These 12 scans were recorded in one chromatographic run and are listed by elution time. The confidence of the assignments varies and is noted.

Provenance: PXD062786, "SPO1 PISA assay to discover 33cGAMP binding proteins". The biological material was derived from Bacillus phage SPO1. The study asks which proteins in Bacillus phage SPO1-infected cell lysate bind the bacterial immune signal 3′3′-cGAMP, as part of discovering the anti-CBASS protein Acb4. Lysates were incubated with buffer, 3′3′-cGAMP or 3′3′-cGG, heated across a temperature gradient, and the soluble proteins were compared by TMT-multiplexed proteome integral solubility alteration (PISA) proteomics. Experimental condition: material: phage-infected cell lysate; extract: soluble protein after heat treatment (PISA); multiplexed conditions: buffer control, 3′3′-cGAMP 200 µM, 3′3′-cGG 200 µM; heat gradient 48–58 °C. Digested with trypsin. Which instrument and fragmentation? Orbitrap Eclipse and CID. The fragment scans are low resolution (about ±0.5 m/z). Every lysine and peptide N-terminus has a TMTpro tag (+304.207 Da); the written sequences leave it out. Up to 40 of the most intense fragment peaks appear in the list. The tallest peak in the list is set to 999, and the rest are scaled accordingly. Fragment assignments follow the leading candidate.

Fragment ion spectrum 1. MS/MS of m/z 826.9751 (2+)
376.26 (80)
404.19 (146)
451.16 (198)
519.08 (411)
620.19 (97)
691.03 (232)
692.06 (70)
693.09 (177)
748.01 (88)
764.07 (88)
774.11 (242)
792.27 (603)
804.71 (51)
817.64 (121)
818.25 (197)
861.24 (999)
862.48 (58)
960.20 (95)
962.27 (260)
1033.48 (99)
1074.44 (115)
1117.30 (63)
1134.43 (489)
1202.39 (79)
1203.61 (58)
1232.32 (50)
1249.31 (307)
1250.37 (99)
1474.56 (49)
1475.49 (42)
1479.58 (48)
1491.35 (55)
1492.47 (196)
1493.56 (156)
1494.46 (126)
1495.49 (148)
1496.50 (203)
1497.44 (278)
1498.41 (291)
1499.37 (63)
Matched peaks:
y1 +K 451.16
y3 +NQ 693.09
y4 +A 764.07
y5 +P 861.24
y6 +T 962.27
y7 +A 1033.48
y8 +T 1134.43
y9 +D 1249.31
b1 +V 404.19
b2 +D 519.08
b3 +T 620.19
b4 +A 691.03
b5 +T 792.27
b7 +PA 960.20
b8 +N 1074.44
b9 +Q 1202.39
y8-17 1117.30
y9-17 1232.32
b5-18 774.11
a1 376.26
prec-18^2 817.64
b4+i 692.06
y9+i 1250.37
Likeliest peptide: VDTATPANQK [near certain, 99%]
Mods: only the fixed ones; Intensity explained: 71%; Order not fixed by the main ion series: none

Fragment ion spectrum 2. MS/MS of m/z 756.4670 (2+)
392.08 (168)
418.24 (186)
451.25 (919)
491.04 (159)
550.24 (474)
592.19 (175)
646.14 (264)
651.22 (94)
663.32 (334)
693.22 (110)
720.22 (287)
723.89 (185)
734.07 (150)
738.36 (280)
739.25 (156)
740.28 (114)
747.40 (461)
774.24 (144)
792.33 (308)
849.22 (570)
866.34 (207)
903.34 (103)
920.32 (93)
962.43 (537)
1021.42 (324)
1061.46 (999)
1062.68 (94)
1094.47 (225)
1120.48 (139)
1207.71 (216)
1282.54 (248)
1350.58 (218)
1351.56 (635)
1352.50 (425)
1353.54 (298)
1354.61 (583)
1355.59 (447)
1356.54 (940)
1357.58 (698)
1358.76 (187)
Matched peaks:
y1 +K 451.25
y2 +V 550.24
y3 +I 663.32
y4 +E 792.33
y5 +Q 920.32
y6 +T 1021.42
y7 +V 1120.48
b1 +S 392.08
b2 +V 491.04
b3 +T 592.19
b4 +Q 720.22
b5 +E 849.22
b6 +I 962.43
b7 +V 1061.46
y5-17 903.34
prec-18^2 747.40
Likeliest peptide: SVTQEIVK [near certain, 99%]
Mods: only the fixed ones; Intensity explained: 46%; Order not fixed by the main ion series: none

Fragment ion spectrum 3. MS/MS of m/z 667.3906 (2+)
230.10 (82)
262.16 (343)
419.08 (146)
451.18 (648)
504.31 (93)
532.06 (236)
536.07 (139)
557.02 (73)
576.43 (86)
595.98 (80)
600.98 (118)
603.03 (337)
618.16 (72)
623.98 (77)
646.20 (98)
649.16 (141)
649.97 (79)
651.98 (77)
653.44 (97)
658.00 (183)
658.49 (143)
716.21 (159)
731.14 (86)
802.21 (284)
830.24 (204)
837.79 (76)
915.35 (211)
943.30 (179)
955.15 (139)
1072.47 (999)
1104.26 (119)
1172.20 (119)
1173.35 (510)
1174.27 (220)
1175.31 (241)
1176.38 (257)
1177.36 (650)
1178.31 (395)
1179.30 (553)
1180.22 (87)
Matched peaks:
y2 +SR 262.16
y5 +NIE 618.16
y6 +L 731.14
y7 +A 802.21
y8 +L 915.35
b1 +N 419.08
b2 +L 532.06
b3 +A 603.03
b4 +L 716.21
b5 +N 830.24
b6 +I 943.30
b7 +E 1072.47
y5-17 600.98
a2 or y4 504.31
prec-18^2 658.00
Likeliest peptide: NLALNIESR [near certain, 99%]
Mods: only the fixed ones; Intensity explained: 41%; Order not fixed by the main ion series: S8-R9

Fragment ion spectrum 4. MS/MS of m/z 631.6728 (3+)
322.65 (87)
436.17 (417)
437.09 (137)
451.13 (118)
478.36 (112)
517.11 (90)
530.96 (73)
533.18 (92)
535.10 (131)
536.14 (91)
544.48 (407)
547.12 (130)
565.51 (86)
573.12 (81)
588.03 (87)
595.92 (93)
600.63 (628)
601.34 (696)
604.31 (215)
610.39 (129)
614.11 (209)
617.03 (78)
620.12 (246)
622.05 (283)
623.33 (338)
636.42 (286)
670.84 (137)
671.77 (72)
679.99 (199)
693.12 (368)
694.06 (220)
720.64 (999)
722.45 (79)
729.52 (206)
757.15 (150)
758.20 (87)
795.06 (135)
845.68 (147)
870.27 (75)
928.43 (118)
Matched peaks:
y3 +NM[Oxidation]R 436.17
y4 +V 535.10
y5 +S 622.05
y6 +A 693.12
b2 +EL 547.12
b4 +PI 757.15
b7^2 +SEN 544.48
b8^2 +L 600.63
b9^2 +A 636.42
b10^2 +S 679.99
b11^2 +V 729.52
y4-18 517.11
b10-18^2 670.84
y3+i 437.09
b4+i 758.20
Likeliest peptide: ELPISENLASVNM[Oxidation]R [near certain, 99%]
Mods: oxidation on M13; Intensity explained: 44%; Order not fixed by the main ion series: E1-L2, P3-I4, S5-N7, N12-R14

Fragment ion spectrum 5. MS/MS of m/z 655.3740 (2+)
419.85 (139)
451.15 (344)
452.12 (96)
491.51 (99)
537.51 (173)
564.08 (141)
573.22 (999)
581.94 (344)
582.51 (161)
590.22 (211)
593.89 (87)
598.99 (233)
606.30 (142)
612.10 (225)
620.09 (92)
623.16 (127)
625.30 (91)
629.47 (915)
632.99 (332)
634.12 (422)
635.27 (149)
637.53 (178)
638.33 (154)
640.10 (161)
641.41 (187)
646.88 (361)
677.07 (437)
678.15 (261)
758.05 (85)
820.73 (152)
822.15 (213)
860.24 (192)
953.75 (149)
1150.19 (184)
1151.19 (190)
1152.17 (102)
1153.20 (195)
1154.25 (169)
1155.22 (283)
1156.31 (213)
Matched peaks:
y3 +FER 451.15
y4 +I 564.08
y5 +L 677.07
b3 +NVD 632.99
y3+i 452.12
Likeliest peptide: NVDLIFER [very likely, 85%]
Mods: only the fixed ones; Intensity explained: 14%; Order not fixed by the main ion series: N1-D3, F6-R8

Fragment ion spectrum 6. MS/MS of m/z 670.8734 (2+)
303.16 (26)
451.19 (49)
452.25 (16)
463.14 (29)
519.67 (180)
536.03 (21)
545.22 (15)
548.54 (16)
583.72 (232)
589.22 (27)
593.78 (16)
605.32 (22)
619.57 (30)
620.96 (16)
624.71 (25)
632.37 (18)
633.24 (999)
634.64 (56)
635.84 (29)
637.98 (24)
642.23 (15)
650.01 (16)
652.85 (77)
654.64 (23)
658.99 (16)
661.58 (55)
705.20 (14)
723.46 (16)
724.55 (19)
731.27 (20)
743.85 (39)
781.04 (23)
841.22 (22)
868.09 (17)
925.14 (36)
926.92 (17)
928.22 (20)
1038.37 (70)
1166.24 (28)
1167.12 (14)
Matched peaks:
b6 925.14
b7 +L 1038.37
b7^2 519.67
b8 +Q 1166.24
b8^2 583.72
prec-18^2 661.58
b8+i 1167.12
Likeliest peptide: IATDYGLQVG [very likely, 90%]
Mods: only the fixed ones; Intensity explained: 26%; Order not fixed by the main ion series: I1-G6, V9-G10

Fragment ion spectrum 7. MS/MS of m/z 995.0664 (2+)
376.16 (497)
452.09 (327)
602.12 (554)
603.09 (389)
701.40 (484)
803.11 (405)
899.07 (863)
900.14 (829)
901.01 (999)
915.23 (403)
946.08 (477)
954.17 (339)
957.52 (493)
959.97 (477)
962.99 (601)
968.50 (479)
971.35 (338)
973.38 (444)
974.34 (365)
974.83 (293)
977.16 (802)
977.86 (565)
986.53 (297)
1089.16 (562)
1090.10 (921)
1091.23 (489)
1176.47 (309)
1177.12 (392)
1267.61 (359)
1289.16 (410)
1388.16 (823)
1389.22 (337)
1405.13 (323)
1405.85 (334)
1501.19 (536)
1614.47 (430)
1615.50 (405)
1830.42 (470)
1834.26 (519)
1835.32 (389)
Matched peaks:
b1 +A 376.16
b3 +LI 602.12
b4 +V 701.40
Likeliest peptide: ALIVTADANEAVALSAR [very likely, 90%]
Mods: only the fixed ones; Intensity explained: 8%; Order not fixed by the main ion series: T5-R17

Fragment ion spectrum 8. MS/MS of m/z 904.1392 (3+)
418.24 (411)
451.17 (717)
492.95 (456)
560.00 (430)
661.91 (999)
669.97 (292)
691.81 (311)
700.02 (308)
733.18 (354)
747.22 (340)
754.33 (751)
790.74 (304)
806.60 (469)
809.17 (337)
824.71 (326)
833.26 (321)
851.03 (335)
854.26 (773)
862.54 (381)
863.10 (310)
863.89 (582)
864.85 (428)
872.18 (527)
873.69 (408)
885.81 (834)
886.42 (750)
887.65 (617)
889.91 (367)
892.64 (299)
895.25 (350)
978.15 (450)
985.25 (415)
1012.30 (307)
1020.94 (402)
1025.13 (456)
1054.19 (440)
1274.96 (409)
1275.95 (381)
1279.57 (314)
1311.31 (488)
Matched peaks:
y6 560.00
y8 +GH 754.33
y16^2 806.60
y17^2 +L 863.10
b4 661.91
b6 +PI 872.18
b7 +L 985.25
b14^2 892.64
y11 or y20^2 1025.13
Likeliest peptide: GDANPILLIDEDDVTAGHAASVGR [very likely, 90%]
Mods: only the fixed ones; Intensity explained: 26%; Order not fixed by the main ion series: G1-N4, P5-I6, I9-V14, T15-A16, G17-H18, A19-R24

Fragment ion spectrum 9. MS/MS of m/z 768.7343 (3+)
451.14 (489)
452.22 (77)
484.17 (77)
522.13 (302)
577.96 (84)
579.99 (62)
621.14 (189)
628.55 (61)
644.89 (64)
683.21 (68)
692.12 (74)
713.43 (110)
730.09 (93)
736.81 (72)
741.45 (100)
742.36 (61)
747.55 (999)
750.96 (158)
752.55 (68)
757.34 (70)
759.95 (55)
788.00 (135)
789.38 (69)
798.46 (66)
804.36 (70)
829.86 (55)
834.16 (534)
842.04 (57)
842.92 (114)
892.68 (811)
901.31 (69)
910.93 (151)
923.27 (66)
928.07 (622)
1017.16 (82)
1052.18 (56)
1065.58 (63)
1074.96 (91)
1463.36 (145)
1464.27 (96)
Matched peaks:
y4 484.17
y9 1017.16
y10^2 +H 577.96
y16^2 842.92
b6 923.27
b13^2 788.00
b15^2 +M[Oxidation]V 910.93
b18^2 +PLV 1065.58
y14-17 1463.36
y6 or b12^2 730.09
y16-17^2 or y16-18^2 834.16
y14-17+i 1464.27
Likeliest peptide: DVTGFVLGGHGDDM[Oxidation]VPLVR [very likely, 90%]
Mods: oxidation on M14; Intensity explained: 25%; Order not fixed by the main ion series: D1-T3, G4-V6, L7-G9, G11-D13, M14-V15, P16-V18

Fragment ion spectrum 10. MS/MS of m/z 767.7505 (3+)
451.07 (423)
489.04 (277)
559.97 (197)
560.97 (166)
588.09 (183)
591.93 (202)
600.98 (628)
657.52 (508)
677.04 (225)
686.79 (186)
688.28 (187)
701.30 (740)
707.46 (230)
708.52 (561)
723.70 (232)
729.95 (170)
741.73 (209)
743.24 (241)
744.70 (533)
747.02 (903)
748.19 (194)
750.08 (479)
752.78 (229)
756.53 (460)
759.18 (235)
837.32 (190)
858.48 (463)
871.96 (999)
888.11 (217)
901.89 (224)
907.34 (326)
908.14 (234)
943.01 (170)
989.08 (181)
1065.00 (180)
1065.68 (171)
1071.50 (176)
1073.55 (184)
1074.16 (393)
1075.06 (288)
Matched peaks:
y4 489.04
b9^2 600.98
b10^2 +L 657.52
b14^2 871.96
b15^2 +A 907.34
b9-18^2 591.93
Likeliest peptide: DLPDGATIILTNNVAEQGR [toss-up, 60%]

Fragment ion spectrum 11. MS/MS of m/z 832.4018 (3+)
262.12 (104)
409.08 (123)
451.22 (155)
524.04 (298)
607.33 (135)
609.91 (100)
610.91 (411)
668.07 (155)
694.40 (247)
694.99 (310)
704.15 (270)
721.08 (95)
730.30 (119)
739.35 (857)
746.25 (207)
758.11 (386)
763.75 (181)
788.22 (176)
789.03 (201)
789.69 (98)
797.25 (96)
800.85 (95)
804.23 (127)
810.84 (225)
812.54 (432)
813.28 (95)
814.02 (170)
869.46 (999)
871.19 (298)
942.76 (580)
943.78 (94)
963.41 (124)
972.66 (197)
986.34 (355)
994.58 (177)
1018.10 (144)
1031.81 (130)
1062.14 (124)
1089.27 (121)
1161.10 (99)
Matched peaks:
y2 +SR 262.12
y3 +M[Oxidation] 409.08
y4 +D 524.04
y5 +S 610.91
y6 +F 758.11
y7 +L 871.19
y9 +AF 1089.27
y18^2 994.58
b6 963.41
b10^2 668.07
b11^2 +A 704.15
b12^2 +A 739.35
b13^2 +F 812.54
b14^2 +L 869.46
b15^2 +F 942.76
b16^2 +S 986.34
b19^2 +DM[Oxidation]S 1161.10
b11-18^2 694.99
b12-18^2 730.30
Likeliest peptide: TTTPEEVGDTAAFLFSDM[Oxidation]SR [near certain, 99%]
Mods: oxidation on M18; Intensity explained: 67%; Order not fixed by the main ion series: T1-T2, T3-E6, V7-T10

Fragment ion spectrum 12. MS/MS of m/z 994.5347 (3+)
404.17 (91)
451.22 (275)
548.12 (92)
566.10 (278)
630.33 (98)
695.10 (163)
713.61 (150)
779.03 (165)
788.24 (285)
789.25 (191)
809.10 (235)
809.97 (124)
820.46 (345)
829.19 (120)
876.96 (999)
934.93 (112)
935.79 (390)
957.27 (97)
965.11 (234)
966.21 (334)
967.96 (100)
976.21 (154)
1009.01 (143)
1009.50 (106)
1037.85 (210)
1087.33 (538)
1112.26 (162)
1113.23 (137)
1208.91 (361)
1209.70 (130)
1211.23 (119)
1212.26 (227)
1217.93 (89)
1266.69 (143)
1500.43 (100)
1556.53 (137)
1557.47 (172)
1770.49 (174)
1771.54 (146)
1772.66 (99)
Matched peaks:
y1 +K 451.22
y2 +D 566.10
y3 +E 695.10
y4 +N 809.10
y6 +GV 965.11
y7 +M[Oxidation] 1112.26
y8 +V 1211.23
b1 +V 404.17
b3 +II 630.33
b5 +SA 788.24
b12 1556.53
b12^2 779.03
b13^2 +T 829.19
b14 +I 1770.49
b15^2 +V 935.79
b16^2 +M[Oxidation] 1009.01
b17^2 +G 1037.85
b18^2 +V 1087.33
b20^2 +NE 1208.91
y2-18 548.12
b13-18^2 820.46
b14-18^2 876.96
y4+i 809.97
y7+i 1113.23
b14+i 1771.54
Likeliest peptide: VIISAPANEEDITIVM[Oxidation]GVNEDK [near certain, 99%]
Mods: oxidation on M16; Intensity explained: 73%; Order not fixed by the main ion series: S4-A5, P6-I12